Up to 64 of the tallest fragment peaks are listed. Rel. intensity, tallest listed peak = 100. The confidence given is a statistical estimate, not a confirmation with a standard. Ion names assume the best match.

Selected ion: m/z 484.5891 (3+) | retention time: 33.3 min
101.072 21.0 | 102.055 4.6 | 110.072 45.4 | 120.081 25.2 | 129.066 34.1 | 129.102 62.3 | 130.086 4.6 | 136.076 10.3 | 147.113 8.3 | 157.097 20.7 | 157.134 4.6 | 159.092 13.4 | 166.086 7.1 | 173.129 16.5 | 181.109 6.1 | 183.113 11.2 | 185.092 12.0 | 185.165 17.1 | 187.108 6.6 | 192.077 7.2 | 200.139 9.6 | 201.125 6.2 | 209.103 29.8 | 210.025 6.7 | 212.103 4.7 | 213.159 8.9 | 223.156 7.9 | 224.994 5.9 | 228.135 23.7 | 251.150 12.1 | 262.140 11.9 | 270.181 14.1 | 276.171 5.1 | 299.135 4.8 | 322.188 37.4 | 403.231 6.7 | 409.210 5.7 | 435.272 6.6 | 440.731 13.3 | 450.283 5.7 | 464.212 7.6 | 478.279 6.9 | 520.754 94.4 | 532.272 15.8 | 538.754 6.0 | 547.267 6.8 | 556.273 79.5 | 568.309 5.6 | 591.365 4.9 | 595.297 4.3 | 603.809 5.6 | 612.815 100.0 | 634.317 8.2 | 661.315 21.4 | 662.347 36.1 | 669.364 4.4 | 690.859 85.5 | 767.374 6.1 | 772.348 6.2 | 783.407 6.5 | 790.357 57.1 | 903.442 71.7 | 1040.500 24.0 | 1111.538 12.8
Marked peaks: 101.07 (a2) | 102.06 (Imm-E) | 110.07 (Imm-H) | 129.07 (b2) | 129.10 (GV-CO internal) | 157.10 (GV internal) | 181.11 (AH-CO internal) | 185.17 (VL-CO internal) | 200.14 (a3) | 209.10 (AH internal) | 213.16 (VL internal) | 223.16 (HL-CO internal) | 228.14 (b3) | 251.15 (HL internal) | 270.18 (GVL internal) | 322.19 (LAH internal) | 403.23 (y3) | 435.27 (LAHL internal) | 520.75 (y8(2+)) | 532.27 (y4) | 547.27 (y9-H2O(2+)) | 556.27 (y9(2+)) | 603.81 (y10-H2O(2+)) | 612.82 (y10(2+)) | 661.32 (y5) | 662.35 (y11(2+)) | 690.86 (y12(2+)) | 772.35 (y6-H2O) | 790.36 (y6) | 903.44 (y7) | 1040.50 (y8) | 1111.54 (y9)
ID: AGVLAHLEEERDL - 99%
Modified residues: none
Calculated monoisotopic mass: 1450.7416 Da
Precursor mass error: +2.7 ppm
Matched intensity: 79%
Backbone bonds with an ion: 10 of 12
Residues the ladder does not order: R11-L13

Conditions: This sample is of Homo sapiens origin. Recorded for this sample: strain: HUVEC; material: endothelial cell lysate immunoprecipitate; method: nanoLC-MS/MS Q Exactive, label-free DDA. Frag. method: HCD.